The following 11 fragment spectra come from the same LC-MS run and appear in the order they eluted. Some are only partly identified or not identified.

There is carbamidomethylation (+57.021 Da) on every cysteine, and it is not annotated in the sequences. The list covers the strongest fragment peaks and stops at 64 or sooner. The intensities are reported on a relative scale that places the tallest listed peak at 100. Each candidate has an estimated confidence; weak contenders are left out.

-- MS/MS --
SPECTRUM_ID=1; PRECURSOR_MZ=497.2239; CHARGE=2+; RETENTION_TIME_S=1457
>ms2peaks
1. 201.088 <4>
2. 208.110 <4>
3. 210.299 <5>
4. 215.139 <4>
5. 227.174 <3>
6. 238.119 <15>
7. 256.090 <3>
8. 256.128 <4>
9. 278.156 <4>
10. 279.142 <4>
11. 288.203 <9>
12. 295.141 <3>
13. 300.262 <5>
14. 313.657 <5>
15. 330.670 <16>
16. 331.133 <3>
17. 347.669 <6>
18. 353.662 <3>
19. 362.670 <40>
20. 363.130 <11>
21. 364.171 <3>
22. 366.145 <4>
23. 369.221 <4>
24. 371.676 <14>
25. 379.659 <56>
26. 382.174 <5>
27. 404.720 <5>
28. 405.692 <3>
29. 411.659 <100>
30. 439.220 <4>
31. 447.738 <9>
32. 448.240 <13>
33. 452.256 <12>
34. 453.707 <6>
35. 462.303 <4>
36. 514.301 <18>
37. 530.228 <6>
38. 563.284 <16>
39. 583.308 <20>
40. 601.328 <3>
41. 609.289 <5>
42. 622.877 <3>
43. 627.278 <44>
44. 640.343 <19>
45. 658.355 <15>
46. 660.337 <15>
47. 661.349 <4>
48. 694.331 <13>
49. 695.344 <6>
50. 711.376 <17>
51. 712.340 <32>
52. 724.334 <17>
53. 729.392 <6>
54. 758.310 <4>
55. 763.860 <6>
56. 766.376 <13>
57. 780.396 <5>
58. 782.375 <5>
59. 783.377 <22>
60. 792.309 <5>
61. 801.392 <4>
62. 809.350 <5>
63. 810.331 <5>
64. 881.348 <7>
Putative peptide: S(ph)PAGSPELR
Confidence: fairly high
Alternative assignments: SPAGS(ph)PELR (very low)
Too few site-determining ions to place the modification firmly.
Residues whose order the peaks leave open: S1-P2, P6-E7, L8-R9
Fragment matches for the leading candidate:
- y2+ +LR, 288.203
- y4+ +PE, 514.301
- y5+ +S, 601.328
- y6+ +G, 658.355
- y7+ +A, 729.392
- y6-H2O+, 640.343
- y7-H2O+, 711.376
- y8-H2O++, 404.720
- b3-H3PO4+, 238.119
- b4-H3PO4+, 295.141
- b5-H3PO4+, 382.174
- precursor-H3PO4++, 448.240

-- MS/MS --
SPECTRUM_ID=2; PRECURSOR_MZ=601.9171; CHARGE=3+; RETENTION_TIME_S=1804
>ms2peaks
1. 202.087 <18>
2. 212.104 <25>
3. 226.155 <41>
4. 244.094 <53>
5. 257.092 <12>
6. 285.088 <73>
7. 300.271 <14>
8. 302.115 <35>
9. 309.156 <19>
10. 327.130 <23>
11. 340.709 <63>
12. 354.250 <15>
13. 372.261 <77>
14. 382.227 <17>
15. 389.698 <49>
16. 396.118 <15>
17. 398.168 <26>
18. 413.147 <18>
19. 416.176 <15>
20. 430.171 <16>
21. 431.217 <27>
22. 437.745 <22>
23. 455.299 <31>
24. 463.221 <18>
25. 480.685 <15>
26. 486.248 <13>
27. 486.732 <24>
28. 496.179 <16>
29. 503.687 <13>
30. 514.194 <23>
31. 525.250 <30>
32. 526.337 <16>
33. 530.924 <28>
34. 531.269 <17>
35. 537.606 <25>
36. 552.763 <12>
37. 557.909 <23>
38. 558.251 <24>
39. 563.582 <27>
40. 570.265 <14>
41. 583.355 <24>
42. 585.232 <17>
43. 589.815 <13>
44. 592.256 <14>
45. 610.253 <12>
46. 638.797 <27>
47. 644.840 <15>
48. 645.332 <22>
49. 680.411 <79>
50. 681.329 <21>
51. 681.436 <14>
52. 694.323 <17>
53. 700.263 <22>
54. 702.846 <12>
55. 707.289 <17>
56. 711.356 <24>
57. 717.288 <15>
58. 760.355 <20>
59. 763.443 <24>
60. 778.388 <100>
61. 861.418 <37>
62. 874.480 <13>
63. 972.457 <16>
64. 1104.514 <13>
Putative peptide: WDQTADQT(ph)PGAT(ph)PKK
Confidence: high
Alternative assignments: nothing close
Residues whose order the peaks leave open: W1-D2, T4-D6, Q7-T8, G10-T12, P13-K15
Fragment matches:
- y3+ +PKK, 372.261
- y6+ +GAT(ph), 681.329
- y7+ +P, 778.388
- y7++, 389.698
- b2+ +WD, 302.115
- b3+ +Q, 430.171
- b6+ +TAD, 717.288
- y3-H2O+, 354.250
- y4-H3PO4+, 455.299
- y5-H3PO4+, 526.337
- y6-H3PO4+, 583.355
- y7-H3PO4+, 680.411
- y7-H3PO4++, 340.709
- y8-H3PO4+, 861.418
- y8-H3PO4++, 431.217
- y10-H3PO4+, 1104.514
- y10-H3PO4++, 552.763
- y12-H3PO4++, 638.797
- b3-NH3+, 413.147
- b4-NH3+, 514.194
- b5-NH3+, 585.232
- b6-NH3+, 700.263
- internal-PK, 226.155
- internal-DQ, 244.094
- internal-DQTA, 416.176

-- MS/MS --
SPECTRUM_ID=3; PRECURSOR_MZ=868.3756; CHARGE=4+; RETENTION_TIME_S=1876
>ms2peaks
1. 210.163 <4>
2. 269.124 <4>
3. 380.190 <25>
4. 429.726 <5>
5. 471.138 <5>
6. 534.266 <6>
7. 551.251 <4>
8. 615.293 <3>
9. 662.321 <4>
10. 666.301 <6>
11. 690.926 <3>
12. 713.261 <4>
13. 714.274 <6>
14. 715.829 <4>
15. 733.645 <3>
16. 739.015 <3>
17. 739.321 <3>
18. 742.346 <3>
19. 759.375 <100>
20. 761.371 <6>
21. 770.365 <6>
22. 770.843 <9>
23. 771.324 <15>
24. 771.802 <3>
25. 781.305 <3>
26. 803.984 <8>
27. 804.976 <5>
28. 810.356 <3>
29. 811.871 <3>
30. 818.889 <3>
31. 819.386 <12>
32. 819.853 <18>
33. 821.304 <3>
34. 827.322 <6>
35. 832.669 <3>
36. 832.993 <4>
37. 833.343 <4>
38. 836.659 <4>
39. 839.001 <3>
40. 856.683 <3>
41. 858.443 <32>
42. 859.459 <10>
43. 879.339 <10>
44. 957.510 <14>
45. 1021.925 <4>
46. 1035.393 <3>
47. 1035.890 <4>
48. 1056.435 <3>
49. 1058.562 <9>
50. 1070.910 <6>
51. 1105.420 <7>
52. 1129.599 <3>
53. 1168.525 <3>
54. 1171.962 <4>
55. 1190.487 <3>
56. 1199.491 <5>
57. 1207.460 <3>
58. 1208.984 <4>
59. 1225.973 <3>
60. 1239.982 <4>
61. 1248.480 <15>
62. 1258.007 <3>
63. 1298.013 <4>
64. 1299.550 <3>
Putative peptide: SSSQRS(ph)PS(ph)PGPNHTSNSSNASNATVVPQNSSAR
Confidence: very low
Alternative assignments: S(ph)SSQRSPS(ph)PGPNHTSNSSNASNATVVPQNSSAR (very low); SS(ph)SQRSPS(ph)PGPNHTSNSSNASNATVVPQNSSAR (very low); SSS(ph)QRSPS(ph)PGPNHTSNSSNASNATVVPQNSSAR (very low)
Too few site-determining ions to place the modification firmly.
Fragment matches for the leading candidate:
- y5+, 534.266
- y6+ +Q, 662.321
- y7+ +P, 759.375
- y7++, 380.190
- y8+ +V, 858.443
- y8++, 429.726
- y9+ +V, 957.510
- y10+ +T, 1058.562
- y11+ +A, 1129.599
- b6+, 713.261
- b19++, 1035.393
- b20++ +A, 1070.910
- b20+++, 714.274
- b22+++ +SN, 781.305
- b23+++ +A, 804.976
- y7-NH3+, 742.346
- b6-H3PO4+, 615.293
- b8-H3PO4+, 879.339
- b20-H3PO4++, 1021.925
- b21-H2O++, 1105.420
- b24-H2O++, 1248.480
- b25-H2O++, 1298.013
- internal-GPN, 269.124
- b19++ isotope, 1035.890

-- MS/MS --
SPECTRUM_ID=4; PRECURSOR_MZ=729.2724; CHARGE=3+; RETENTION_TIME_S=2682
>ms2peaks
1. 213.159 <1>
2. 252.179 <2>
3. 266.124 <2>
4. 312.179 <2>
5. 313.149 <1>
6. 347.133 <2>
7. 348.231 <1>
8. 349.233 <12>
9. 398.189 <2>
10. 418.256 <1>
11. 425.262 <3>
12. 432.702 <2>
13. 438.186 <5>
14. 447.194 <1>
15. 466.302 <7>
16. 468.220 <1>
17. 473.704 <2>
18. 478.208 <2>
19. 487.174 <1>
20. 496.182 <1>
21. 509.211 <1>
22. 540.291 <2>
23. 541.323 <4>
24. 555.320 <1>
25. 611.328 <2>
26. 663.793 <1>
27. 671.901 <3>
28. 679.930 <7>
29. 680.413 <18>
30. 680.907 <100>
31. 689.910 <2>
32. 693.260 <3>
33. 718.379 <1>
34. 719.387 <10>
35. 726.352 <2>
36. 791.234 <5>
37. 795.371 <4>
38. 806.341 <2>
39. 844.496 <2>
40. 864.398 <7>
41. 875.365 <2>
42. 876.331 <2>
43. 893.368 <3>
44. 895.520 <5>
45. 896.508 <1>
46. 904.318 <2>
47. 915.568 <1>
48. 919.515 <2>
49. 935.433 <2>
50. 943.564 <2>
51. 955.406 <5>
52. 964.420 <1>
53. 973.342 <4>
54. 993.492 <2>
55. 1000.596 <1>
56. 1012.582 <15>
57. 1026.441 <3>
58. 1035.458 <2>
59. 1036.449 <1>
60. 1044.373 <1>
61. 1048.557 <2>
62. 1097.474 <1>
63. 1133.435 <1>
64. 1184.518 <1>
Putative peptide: HQQDS(ph)DLSAACS(ph)DADLHR
Confidence: high
Alternative assignments: nothing close
Residues whose order the peaks leave open: H1-Q2, Q3-D4, S5-D6, H17-R18
Fragment matches:
- y2+ +HR, 312.179
- y3+ +L, 425.262
- y4+ +D, 540.291
- y5+ +A, 611.328
- y6+ +D, 726.352
- y7+ +S(ph), 893.368
- b2+ +HQ, 266.124
- b4+ +QD, 509.211
- b6+ +S(ph)D, 791.234
- b7+ +L, 904.318
- b8++ +S, 496.182
- b10+ +AA, 1133.435
- y7-H3PO4+, 795.371
- y7-NH3+, 876.331
- y7-H3PO4++, 398.189
- y8-H3PO4+, 955.406
- y8-H3PO4++, 478.208
- y9-H3PO4+, 1026.441
- y10-H3PO4+, 1097.474
- y11-H3PO4+, 1184.518
- b6-H3PO4+, 693.260
- b6-H3PO4++, 347.133
- b7-H3PO4+, 806.341
- b8-H2O+, 973.342
- b8-H3PO4++, 447.194
- b8-H2O++, 487.174
- b9-H3PO4+, 964.420
- b9-H2O+, 1044.373
- b10-H3PO4+, 1035.458

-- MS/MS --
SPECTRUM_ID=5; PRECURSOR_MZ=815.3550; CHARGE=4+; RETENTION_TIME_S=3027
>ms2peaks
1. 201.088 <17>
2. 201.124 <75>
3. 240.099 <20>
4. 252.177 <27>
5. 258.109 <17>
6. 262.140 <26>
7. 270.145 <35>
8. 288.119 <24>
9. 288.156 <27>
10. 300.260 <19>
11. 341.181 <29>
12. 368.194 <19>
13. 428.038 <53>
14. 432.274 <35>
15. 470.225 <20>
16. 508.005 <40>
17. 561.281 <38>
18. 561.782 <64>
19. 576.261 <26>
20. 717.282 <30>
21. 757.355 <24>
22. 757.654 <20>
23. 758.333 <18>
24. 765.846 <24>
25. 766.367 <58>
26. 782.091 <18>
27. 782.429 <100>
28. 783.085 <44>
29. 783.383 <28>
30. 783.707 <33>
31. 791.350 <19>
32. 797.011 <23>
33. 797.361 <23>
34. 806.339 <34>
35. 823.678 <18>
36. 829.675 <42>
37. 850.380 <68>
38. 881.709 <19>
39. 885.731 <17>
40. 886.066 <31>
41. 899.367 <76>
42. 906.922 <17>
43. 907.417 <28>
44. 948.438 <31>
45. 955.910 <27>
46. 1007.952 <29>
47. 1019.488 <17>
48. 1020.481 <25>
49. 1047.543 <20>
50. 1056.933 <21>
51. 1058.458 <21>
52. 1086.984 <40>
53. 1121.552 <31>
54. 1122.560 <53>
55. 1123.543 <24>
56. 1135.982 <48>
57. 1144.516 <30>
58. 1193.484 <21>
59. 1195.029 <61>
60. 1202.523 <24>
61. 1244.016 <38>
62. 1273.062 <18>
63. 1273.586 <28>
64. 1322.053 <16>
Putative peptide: SLSAEQGVTDGTSDIPERGNT(ph)DKEDNAEDK
Confidence: fairly high
Alternative assignments: nothing close
Residues whose order the peaks leave open: S1-L2, A4-Q6, G7-V8, G11-T12, S13-D14, P16-D22, K23-D25, N26-E28, D29-K30
Fragment matches:
- y2+ +DK, 262.140
- y5+ +NAE, 576.261
- y8+ +KED, 948.438
- y15++, 899.367
- y16++ +I, 955.910
- y18++ +SD, 1056.933
- y20++ +GT, 1135.982
- y20+++, 757.654
- y21++ +D, 1193.484
- y22++ +T, 1244.016
- y22+++, 829.675
- y24++ +GV, 1322.053
- y24+++, 881.709
- b2+ +SL, 201.124
- b3+ +S, 288.156
- y15-H3PO4++, 850.380
- y16-H3PO4++, 906.922
- y20-H3PO4++, 1086.984
- y22-H3PO4++, 1195.029
- y24-H3PO4++, 1273.062
- b3-H2O+, 270.145
- b4-H2O+, 341.181
- b5-H2O+, 470.225
- internal-AE, 201.088
- internal-EQ-H2O, 240.099
- internal-EQ, 258.109
- internal-SAE, 288.119
- y16-H3PO4++ isotope, 907.417

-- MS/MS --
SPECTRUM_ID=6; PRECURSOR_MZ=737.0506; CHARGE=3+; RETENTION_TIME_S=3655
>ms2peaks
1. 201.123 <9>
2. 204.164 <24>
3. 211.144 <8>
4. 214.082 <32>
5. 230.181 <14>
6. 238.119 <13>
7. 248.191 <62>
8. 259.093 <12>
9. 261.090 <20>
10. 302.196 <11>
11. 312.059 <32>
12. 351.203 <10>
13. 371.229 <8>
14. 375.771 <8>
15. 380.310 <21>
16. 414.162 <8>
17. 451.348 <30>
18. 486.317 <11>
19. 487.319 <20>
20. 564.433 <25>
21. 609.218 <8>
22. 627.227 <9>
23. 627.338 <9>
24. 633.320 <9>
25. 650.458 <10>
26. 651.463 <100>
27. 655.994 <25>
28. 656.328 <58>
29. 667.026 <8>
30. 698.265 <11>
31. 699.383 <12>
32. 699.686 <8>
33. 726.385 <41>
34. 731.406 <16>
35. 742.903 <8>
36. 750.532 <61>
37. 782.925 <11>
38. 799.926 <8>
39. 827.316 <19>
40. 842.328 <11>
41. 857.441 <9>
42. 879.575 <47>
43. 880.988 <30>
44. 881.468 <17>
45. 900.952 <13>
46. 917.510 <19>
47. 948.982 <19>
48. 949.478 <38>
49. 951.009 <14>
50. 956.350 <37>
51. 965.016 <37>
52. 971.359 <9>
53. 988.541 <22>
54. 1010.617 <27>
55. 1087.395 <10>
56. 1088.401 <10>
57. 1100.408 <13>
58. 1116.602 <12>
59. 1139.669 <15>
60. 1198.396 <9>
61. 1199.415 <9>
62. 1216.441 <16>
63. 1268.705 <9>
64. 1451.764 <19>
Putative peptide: IPS(ph)APVIPTHQASVTTERPK
Confidence: fairly high
Alternative assignments: nothing close
Residues whose order the peaks leave open: I1-P2, S3-A4, P5-V6, P8-T9, S13-V14, T15-K20
Fragment matches:
- y6+, 731.406
- y8+ +SV, 917.510
- y9+ +A, 988.541
- y10+ +Q, 1116.602
- y11++ +H, 627.338
- y13+ +PT, 1451.764
- y13++, 726.385
- y14++ +I, 782.925
- y16++ +PV, 880.988
- b2+ +IP, 211.144
- y18-H3PO4++, 951.009
- b4-H3PO4+, 351.203

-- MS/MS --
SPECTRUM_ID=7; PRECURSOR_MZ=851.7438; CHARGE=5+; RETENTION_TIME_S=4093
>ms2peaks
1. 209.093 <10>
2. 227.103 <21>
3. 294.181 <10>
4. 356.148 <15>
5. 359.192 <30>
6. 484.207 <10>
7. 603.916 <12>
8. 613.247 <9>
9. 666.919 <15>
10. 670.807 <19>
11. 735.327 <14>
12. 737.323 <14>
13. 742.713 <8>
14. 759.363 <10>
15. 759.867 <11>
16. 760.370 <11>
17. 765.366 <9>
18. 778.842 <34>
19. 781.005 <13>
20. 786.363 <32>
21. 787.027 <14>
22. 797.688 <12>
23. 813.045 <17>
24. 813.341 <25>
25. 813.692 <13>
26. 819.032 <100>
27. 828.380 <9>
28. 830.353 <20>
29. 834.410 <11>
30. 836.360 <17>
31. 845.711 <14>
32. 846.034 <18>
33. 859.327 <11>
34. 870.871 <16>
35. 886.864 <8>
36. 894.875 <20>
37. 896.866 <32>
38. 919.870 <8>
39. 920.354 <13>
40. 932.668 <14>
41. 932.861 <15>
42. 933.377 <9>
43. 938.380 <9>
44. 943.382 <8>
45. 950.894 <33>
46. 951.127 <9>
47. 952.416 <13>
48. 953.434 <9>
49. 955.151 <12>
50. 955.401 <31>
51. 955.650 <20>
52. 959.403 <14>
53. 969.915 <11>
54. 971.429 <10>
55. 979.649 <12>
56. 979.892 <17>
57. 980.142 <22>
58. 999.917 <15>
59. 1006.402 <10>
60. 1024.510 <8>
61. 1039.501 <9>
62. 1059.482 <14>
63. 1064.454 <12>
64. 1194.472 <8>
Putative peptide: EPIPEEQEMDFRPVDEGEECS(ph)DSEGSHNEEAKEPDK
Confidence: fairly high
Alternative assignments: EPIPEEQEMDFRPVDEGEECSDS(ph)EGSHNEEAKEPDK (very low)
Too few site-determining ions to place the modification firmly.
Residues whose order the peaks leave open: E1-P2, I3-E8, M9-E16, G17-E18, G25-H27, N28-E33, P34-K36
Fragment matches for the leading candidate:
- y3+ +PDK, 359.192
- y9+, 1059.482
- y12++ +GSH, 670.807
- y13++ +E, 735.327
- y14++ +S, 778.842
- y15++ +D, 836.360
- y16++ +S(ph), 919.870
- y17+++ +C, 666.919
- b2+ +EP, 227.103
- b8+, 952.416
- b16++, 971.429
- b18++ +GE, 1064.454
- y16-H3PO4++, 870.871
- y17-H3PO4++, 950.894
- b2-H2O+, 209.093
- internal-PEE, 356.148
- internal-PEEQ, 484.207
- internal-PEEQE, 613.247

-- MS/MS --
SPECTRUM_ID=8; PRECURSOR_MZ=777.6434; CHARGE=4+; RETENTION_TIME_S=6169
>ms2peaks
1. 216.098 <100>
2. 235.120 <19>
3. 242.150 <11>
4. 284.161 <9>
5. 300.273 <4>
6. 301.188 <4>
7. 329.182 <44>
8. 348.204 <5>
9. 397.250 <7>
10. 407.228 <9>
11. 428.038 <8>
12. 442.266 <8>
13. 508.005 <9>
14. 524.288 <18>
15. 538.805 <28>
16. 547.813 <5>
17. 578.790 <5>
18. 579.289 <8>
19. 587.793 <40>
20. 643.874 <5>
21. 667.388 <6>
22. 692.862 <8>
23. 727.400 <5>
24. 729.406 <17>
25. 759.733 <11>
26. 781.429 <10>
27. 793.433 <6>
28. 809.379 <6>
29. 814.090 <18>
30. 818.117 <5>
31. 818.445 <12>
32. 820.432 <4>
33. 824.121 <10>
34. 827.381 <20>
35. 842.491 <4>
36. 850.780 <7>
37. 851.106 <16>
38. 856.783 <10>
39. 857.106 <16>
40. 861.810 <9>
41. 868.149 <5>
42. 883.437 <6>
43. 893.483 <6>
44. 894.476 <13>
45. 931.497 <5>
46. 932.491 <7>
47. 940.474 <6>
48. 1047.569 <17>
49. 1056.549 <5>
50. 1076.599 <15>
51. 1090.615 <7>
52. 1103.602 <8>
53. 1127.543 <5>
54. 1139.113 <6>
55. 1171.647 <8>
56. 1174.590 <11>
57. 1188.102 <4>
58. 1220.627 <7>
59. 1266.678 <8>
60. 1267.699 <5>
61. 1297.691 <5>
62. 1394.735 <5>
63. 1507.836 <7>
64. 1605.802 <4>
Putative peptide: TNILQYASTRPPTLS(ph)PIPHIPRS(ph)PYK
Confidence: medium
Alternative assignments: TNILQYASTRPPT(ph)LSPIPHIPRS(ph)PYK (very low)
Too few site-determining ions to place the modification firmly.
Fragment matches for the leading candidate:
- y3+ +PYK, 407.228
- y6+ +PRS(ph), 827.381
- y7+ +I, 940.474
- y9+ +PH, 1174.590
- y9++, 587.793
- y11++ +PI, 692.862
- y14++ +TLS(ph), 883.437
- y20++, 1188.102
- b2+ +TN, 216.098
- b3+ +I, 329.182
- b4+ +L, 442.266
- y6-H3PO4+, 729.406
- y6-H2O+, 809.379
- y7-H3PO4+, 842.491
- y9-H3PO4+, 1076.599
- y9-H3PO4++, 538.805
- y9-H2O++, 578.790
- y9-NH3++, 579.289
- y11-H3PO4++, 643.874
- y16-H3PO4++, 931.497
- y20-H3PO4++, 1139.113
- y21-H3PO4++, 1220.627
- a3+, 301.188
- internal-PH, 235.120
- internal-LQ, 242.150
- internal-IPH, 348.204

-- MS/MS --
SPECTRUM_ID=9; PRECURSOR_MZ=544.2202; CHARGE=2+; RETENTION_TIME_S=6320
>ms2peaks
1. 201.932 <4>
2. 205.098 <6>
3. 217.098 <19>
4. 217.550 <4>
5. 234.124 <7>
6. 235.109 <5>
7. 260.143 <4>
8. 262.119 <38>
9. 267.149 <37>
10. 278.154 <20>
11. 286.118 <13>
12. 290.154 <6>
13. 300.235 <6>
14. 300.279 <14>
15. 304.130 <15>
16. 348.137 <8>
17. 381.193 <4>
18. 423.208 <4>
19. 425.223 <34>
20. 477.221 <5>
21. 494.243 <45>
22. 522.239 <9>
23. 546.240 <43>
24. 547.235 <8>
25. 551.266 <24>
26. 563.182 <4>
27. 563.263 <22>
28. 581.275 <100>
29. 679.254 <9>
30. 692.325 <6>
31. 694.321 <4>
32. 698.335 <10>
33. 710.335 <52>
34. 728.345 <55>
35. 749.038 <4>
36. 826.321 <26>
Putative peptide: GGFFSS(ph)FMK
Confidence: fairly high
Alternative assignments: GGFFS(ph)SFMK (very low)
Too few site-determining ions to place the modification firmly.
Residues whose order the peaks leave open: G1-F3, S5-S6, M8-K9
Fragment matches for the leading candidate:
- y2+ +MK, 278.154
- y3+ +F, 425.223
- y5+ +SS(ph), 679.254
- y6+ +F, 826.321
- b3+ +GGF, 262.119
- y2-H2O+, 260.143
- y4-H3PO4+, 494.243
- y5-H3PO4+, 581.275
- y6-H3PO4+, 728.345
- a3+, 234.124
- internal-GF, 205.098
- internal-FS-H2O, 217.098
- internal-FS, 235.109

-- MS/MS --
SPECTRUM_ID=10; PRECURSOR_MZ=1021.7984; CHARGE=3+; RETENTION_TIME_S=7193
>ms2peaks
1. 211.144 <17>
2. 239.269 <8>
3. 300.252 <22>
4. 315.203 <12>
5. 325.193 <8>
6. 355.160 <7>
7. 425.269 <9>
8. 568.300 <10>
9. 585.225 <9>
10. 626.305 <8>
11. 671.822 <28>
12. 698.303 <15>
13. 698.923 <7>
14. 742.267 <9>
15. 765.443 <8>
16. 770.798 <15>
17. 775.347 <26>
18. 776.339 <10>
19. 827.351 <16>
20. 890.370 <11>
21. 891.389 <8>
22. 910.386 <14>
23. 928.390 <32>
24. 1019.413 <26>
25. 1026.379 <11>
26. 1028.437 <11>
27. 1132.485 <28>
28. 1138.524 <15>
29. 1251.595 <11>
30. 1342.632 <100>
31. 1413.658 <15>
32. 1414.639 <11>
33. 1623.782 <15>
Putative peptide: (ac)-S(ph)DKDDIETPLLTEAAPILEDGNCEPAK
Confidence: high
Alternative assignments: nothing close
Residues whose order the peaks leave open: S1-T8, P9-A14, P16-I17, G21-E24, P25-K27
Fragment matches:
- y3+ +PAK, 315.203
- y7+, 775.347
- y8+ +D, 890.370
- y9+ +E, 1019.413
- y10+ +L, 1132.485
- y12+ +PI, 1342.632
- y12++, 671.822
- y13+ +A, 1413.658
- b8+, 1026.379
- b3-H3PO4+, 355.160
- b5-H3PO4+, 585.225
- b6-H3PO4+, 698.303
- b7-H3PO4+, 827.351
- b8-H3PO4+, 928.390
- b10-H3PO4+, 1138.524
- b11-H3PO4++, 626.305
- b15-H3PO4+, 1623.782
- b25-H2O++, 1414.639
- internal-PL, 211.144
- internal-PILED, 568.300

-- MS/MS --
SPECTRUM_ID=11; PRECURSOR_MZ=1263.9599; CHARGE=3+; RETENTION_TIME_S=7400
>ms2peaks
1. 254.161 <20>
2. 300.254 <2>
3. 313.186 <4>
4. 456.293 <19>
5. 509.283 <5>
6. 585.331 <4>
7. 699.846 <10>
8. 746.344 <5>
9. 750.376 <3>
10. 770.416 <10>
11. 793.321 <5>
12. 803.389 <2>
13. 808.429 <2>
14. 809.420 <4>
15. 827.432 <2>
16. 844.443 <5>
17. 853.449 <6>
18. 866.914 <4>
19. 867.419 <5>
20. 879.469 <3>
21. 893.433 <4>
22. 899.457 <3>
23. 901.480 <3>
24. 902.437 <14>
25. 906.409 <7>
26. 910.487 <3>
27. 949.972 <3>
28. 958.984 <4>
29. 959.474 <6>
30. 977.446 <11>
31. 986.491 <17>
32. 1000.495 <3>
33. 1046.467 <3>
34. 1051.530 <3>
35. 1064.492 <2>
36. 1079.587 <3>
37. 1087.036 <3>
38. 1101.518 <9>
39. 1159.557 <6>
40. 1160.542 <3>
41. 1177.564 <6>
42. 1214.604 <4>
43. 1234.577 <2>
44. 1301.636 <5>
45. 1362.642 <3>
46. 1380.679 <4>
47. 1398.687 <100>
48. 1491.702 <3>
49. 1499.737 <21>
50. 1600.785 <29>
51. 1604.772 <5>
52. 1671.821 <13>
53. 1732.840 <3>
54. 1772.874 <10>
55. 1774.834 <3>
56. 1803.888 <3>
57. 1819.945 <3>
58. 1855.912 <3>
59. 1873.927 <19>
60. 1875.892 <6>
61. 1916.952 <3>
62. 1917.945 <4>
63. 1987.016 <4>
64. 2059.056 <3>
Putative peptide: RPSS(ph)VGELASLGQELQAITTATTPSLDSEGQEPALR
Confidence: low
Alternative assignments: RPS(ph)SVGELASLGQELQAITTATTPSLDSEGQEPALR (low)
Too few site-determining ions to place the modification firmly.
Fragment matches for the leading candidate:
- y4+, 456.293
- y5+ +E, 585.331
- y7+ +GQ, 770.416
- y8+ +E, 899.457
- y9+ +S, 986.491
- y10+ +D, 1101.518
- y11+ +L, 1214.604
- y12+ +S, 1301.636
- y13+ +P, 1398.687
- y13++, 699.846
- y14+ +T, 1499.737
- y14++, 750.376
- y15+ +T, 1600.785
- y16+ +A, 1671.821
- y17+ +T, 1772.874
- y18+ +T, 1873.927
- y19+ +I, 1987.016
- b2+ +RP, 254.161
- b7+, 793.321
- b8+ +L, 906.409
- b9+ +A, 977.446
- b11+ +SL, 1177.564
- b12+ +G, 1234.577
- b13+ +Q, 1362.642
- b14++ +E, 746.344
- b15+ +L, 1604.772
- b16+ +Q, 1732.840
- b16++, 866.914
- b17++ +A, 902.437
- b18+ +I, 1916.952
- b18++, 958.984
- y13-H2O+, 1380.679
- y18-H2O+, 1855.912
- b5-H3PO4+, 509.283
- b8-H3PO4+, 808.429
- b9-H3PO4+, 879.469
- b10-H2O+, 1046.467
- b11-H3PO4+, 1079.587
- b11-H2O+, 1159.557
- b11-NH3+, 1160.542
- b17-H3PO4++, 853.449
- b17-H2O++, 893.433
- b18-H2O++, 949.972
- b19-H2O++, 1000.495
- b21-NH3++, 1087.036
- internal-LQA, 313.186
- b16++ isotope, 867.419
- b18+ isotope, 1917.945

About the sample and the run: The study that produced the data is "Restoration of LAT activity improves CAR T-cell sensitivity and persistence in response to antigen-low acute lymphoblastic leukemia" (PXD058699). Biological source: Homo sapiens. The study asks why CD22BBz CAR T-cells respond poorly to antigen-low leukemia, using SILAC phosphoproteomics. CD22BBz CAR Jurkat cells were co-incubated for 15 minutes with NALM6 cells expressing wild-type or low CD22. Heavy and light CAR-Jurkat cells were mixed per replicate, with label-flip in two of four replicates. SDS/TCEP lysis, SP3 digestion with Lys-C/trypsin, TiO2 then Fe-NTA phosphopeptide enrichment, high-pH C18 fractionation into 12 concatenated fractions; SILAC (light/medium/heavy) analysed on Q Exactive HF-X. Recorded for this sample: strain: Jurkat (CD22BBz CAR clone) co-incubated with NALM6; material: cells; time: 15 min co-incubation; extract: phosphopeptides (TiO2 and Fe-NTA enrichment); fraction: high pH fraction 5. The sample was digested using trypsin. Instrument and fragmentation method: Q Exactive HF-X, HCD.